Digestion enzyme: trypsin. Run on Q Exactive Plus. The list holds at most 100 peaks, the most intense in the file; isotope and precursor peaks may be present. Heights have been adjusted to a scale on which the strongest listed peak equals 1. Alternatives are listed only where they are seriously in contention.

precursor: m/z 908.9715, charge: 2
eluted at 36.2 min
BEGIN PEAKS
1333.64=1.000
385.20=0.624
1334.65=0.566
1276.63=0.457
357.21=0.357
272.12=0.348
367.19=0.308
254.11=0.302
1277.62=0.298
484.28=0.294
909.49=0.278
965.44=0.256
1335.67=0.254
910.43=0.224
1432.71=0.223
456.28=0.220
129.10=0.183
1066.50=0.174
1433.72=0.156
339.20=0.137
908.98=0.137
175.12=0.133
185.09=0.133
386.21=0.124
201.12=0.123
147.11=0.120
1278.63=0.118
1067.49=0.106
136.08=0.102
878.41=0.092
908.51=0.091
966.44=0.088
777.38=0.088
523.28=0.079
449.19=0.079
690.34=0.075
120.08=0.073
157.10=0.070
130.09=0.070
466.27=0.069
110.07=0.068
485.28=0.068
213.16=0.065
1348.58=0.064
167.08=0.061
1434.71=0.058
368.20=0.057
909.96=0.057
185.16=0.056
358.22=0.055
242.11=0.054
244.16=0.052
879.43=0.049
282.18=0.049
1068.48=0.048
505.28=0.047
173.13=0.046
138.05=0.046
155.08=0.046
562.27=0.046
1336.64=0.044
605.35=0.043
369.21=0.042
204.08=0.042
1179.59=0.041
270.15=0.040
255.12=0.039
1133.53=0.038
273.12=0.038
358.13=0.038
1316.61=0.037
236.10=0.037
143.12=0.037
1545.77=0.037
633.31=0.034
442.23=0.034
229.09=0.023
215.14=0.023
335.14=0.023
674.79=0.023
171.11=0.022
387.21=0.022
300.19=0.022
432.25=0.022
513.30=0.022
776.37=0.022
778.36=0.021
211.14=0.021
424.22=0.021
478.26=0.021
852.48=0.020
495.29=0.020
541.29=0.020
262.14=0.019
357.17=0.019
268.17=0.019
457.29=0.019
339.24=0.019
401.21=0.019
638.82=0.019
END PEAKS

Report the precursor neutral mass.
The calculation (m/z − 1.00728) × 2 returns 1815.928 Da.

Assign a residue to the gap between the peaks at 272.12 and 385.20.
A difference of 113.08 is observed; it matches leucine or isoleucine (L/I), residue mass 113.08.

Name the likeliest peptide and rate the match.
PSSLVGPLTSTSGALNC[Carbamidomethyl]R, 99%

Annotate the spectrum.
[(155.08, "int(GP)"), (157.10, "a2"), (167.08, "b2-H2O"), (173.13, "int(SL-CO)"), (175.12, "y1"), (185.09, "b2"), (185.16, "int(LV-CO)"), (201.12, "int(SL)"), (211.14, "int(PL)"), (213.16, "int(LV)"), (215.14, "int(LT)"), (254.11, "b3-H2O"), (255.12, "b3-H2O isotope"), (268.17, "int(GPL)"), (272.12, "b3"), (335.14, "y2"), (357.21, "a4"), (367.19, "b4-H2O"), (368.20, "b4-H2O isotope"), (369.21, "int(GPLT)"), (385.20, "b4"), (386.21, "b4 isotope"), (387.21, "b4 2nd isotope"), (449.19, "y3"), (456.28, "a5"), (457.29, "a5 isotope"), (466.27, "b5-H2O"), (484.28, "b5"), (485.28, "b5 isotope"), (513.30, "a6"), (523.28, "b6-H2O"), (541.29, "b6"), (562.27, "y4"), (633.31, "y5"), (638.82, "y12 2+"), (690.34, "y6"), (777.38, "y7"), (852.48, "b9"), (878.41, "y8"), (965.44, "y9"), (966.44, "y9 isotope"), (1066.50, "y10"), (1179.59, "y11"), (1276.63, "y12"), (1277.62, "y12 isotope"), (1278.63, "y12 2nd isotope"), (1316.61, "y13-NH3"), (1333.64, "y13"), (1334.65, "y13 isotope"), (1432.71, "y14"), (1433.72, "y14 isotope")]